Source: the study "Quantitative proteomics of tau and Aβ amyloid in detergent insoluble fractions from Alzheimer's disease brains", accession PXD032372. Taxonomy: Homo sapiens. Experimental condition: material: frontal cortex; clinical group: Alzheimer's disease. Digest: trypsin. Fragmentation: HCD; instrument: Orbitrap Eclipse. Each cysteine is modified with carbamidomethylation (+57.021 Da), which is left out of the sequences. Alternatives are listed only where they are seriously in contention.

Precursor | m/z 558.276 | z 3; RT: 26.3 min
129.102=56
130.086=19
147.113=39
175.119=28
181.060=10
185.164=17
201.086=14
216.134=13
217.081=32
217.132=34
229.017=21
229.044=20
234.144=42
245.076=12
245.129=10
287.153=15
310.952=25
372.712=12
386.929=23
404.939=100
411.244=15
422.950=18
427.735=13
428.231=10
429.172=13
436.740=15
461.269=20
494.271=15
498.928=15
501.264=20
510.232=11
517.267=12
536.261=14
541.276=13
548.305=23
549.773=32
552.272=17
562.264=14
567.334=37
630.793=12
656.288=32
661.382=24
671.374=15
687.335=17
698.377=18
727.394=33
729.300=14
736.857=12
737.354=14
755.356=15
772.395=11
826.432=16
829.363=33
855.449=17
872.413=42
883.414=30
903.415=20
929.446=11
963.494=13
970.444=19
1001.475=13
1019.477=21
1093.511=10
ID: EAVLHCHQMGVVHR, probability 99%
Modified residues: only the fixed ones | Chemical formula: C70H113N25O19S2 | Monoisotopic mass: 1671.8086 Da | Bond coverage: 10 of 13 | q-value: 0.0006 | Cleavage: one end was not made by the enzyme | Order taken from the database: E1-A2, G10-V11, V12-H13
Assigned peaks:
129.102=56 [unknown]
130.086=19 [unknown]
147.113=39 [unknown]
175.119=28 [y1]
181.060=10 [unknown]
185.164=17 [unknown]
201.086=14 [b2]
216.134=13 [unknown]
217.081=32 [unknown]
217.132=34 [unknown]
229.017=21 [unknown]
229.044=20 [unknown]
234.144=42 [unknown]
245.076=12 [unknown]
245.129=10 [unknown]
287.153=15 [unknown]
310.952=25 [unknown]
372.712=12 [unknown]
386.929=23 [unknown]
404.939=100 [unknown]
411.244=15 [y3]
422.950=18 [unknown]
427.735=13 [unknown]
428.231=10 [unknown]
429.172=13 [unknown]
436.740=15 [unknown]
461.269=20 [unknown]
494.271=15 [unknown]
498.928=15 [unknown]
501.264=20 [unknown]
510.232=11 [unknown]
517.267=12 [unknown]
536.261=14 [unknown]
541.276=13 [unknown]
548.305=23 [unknown]
549.773=32 [unknown]
552.272=17 [precursor-H2O^3+]
562.264=14 [y9^2+]
567.334=37 [y5]
630.793=12 [y10^2+]
656.288=32 [unknown]
661.382=24 [unknown]
671.374=15 [unknown]
687.335=17 [y11^2+]
698.377=18 [y6]
727.394=33 [unknown]
729.300=14 [unknown]
736.857=12 [unknown]
737.354=14 [unknown]
755.356=15 [unknown]
772.395=11 [unknown]
826.432=16 [y7]
829.363=33 [unknown]
855.449=17 [unknown]
872.413=42 [unknown]
883.414=30 [unknown]
903.415=20 [unknown]
929.446=11 [unknown]
963.494=13 [y8]
970.444=19 [unknown]
1001.475=13 [unknown]
1019.477=21 [unknown]
1093.511=10 [unknown]